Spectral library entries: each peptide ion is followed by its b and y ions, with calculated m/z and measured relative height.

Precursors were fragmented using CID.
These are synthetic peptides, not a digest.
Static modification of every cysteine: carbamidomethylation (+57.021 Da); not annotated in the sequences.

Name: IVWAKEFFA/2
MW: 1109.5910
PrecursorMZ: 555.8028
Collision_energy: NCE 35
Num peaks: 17
213.160 19 b2
237.123 5 y2
384.192 1 y3
399.239 6 b3
449.727 26 y7++
470.276 9 b4
499.261 3 y8++
511.279 36 b8++
513.234 3 y4
598.371 2 b5
641.329 10 y5
712.366 15 y6
727.414 2 b6
874.482 13 b7
898.446 100 y7
997.514 2 y8
1021.551 4 b8

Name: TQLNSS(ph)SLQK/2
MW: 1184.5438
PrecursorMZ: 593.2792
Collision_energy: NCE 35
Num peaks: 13
230.114 17 b2
275.171 1 y2
343.198 7 b3
388.255 1 y3
457.241 4 b4
478.726 4 y8++
542.755 2 y9++
544.273 100 b5
642.286 3 y5
729.318 7 y6
843.361 12 y7
956.445 25 y8
1039.446 2 b9

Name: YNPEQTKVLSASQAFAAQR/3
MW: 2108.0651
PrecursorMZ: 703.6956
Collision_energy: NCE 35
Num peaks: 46
296.664 4 y5++
303.178 12 y2
332.182 1 y6++
374.215 25 y3
375.166 12 b3
396.212 4 y7++
431.209 6 b7++
439.728 6 y8++
445.252 44 y4
475.246 7 y9++
480.743 4 b8++
504.209 12 b4
518.762 14 y10++
537.285 24 b9++
575.304 16 y11++
580.801 14 b10++
592.320 100 y5
616.320 27 b11++
624.838 14 y12++
632.267 16 b5
659.836 41 b12++
663.357 87 y6
688.886 26 y13++
723.865 20 b13++
733.315 11 b6
739.410 6 y14++
759.383 51 b14++
791.416 34 y7
803.439 9 y15++
832.918 24 b15++
861.410 25 b7
867.960 27 y16++
868.436 41 b16++
878.448 41 y8
903.955 20 b17++
916.487 16 y17++
949.485 28 y9
960.479 20 b8
967.984 17 b18++
973.508 10 y18++
1036.517 18 y10
1073.563 11 b9
1149.601 4 y11
1160.595 5 b10
1231.632 5 b11
1318.664 2 b12

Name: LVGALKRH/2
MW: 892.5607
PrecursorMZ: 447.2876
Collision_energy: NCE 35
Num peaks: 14
156.077 13 y1
213.160 14 b2
270.181 6 b3
277.182 3 y4++
312.178 15 y2
341.218 100 b4
369.753 9 b7++
390.746 33 y7++
440.273 15 y3
454.302 3 b5
553.357 16 y4
624.394 3 y5
681.415 49 y6
738.498 19 b7

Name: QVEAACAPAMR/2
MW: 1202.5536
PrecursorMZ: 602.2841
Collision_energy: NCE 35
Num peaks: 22
175.119 3 y1
228.134 11 b2
353.162 3 y6++
357.177 8 b3
377.197 5 y3
388.681 3 y7++
424.199 7 y8++
428.214 7 b4
474.249 86 y4
488.721 9 y9++
499.251 25 b5
538.255 6 y10++
545.286 60 y5
659.282 8 b6
705.317 100 y6
730.319 19 b7
776.354 45 y7
827.372 2 b8
847.391 22 y8
976.434 46 y9
1029.449 8 b10
1075.502 6 y10

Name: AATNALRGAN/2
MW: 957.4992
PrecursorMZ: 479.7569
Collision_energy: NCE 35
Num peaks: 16
244.129 6 b3
261.119 17 y3
358.172 5 b4
408.720 57 y8++
413.730 22 b9++
417.220 27 y4
429.209 22 b5
444.238 5 y9++
530.305 56 y5
542.293 10 b6
601.342 19 y6
698.394 48 b7
715.385 16 y7
755.416 5 b8
816.432 11 y8
826.453 100 b9

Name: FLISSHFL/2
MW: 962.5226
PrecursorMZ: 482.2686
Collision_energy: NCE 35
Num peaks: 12
261.160 53 b2
279.170 1 y2
352.192 5 y6++
374.244 13 b3
416.229 8 y3
461.276 3 b4
503.261 7 y4
590.293 41 y5
685.367 3 b6
703.377 100 y6
816.461 2 y7
832.435 4 b7

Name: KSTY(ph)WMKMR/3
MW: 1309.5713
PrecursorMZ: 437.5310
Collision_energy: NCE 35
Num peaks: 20
153.583 2 y2++
159.095 3 b3++
175.119 11 y1
216.134 11 b2
217.631 4 y3++
283.151 3 y4++
306.159 13 y2
373.649 2 b5++
376.191 3 y5++
434.254 3 y3
497.706 10 y6++
548.229 20 y7++
560.212 4 b4
565.295 11 y4
568.737 2 b8++
591.745 100 y8++
746.291 4 b5
751.374 4 y5
877.331 3 b6
994.404 1 y6